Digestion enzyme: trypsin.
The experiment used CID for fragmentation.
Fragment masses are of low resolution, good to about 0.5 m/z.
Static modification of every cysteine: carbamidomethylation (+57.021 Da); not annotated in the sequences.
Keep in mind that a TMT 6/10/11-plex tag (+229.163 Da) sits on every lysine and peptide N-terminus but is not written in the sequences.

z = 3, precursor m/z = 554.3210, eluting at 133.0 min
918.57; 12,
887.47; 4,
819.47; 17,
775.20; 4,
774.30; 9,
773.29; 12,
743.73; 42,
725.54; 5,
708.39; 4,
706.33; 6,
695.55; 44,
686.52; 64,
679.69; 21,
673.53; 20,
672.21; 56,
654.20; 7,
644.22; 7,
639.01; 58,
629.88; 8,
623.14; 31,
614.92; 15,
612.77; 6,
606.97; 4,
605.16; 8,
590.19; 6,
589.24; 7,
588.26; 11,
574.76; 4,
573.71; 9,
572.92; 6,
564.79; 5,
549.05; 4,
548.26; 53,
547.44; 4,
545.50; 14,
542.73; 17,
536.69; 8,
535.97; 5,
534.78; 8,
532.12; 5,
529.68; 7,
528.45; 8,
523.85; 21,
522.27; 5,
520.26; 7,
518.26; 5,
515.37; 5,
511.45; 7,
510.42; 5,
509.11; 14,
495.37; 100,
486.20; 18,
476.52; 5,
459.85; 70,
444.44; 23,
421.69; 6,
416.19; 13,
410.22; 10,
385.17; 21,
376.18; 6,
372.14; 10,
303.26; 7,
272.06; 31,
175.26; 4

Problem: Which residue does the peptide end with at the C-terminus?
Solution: R, arginine.

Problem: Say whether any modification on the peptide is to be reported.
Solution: None.

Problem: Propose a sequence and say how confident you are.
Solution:
1. LFSELVAGETLPR	0.99

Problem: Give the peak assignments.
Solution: 495.37: b7^2+, 459.85: b6^2+, 686.52: b11-H2O^2+, 639.01: b10^2+, 672.21: y6, 548.26: p-H2O^3+, 695.55: b11^2+, 743.73: b12^2+, 272.06: y2, 523.85: b8^2+, 385.17: y3, 486.20: y4, 819.47: b5, 542.73: y10^2+, 918.57: b6, 588.26: b9^2+, 410.22: b5^2+, 372.14: y7^2+, 629.88: b10-H2O^2+, 421.69: y8^2+, 706.33: b4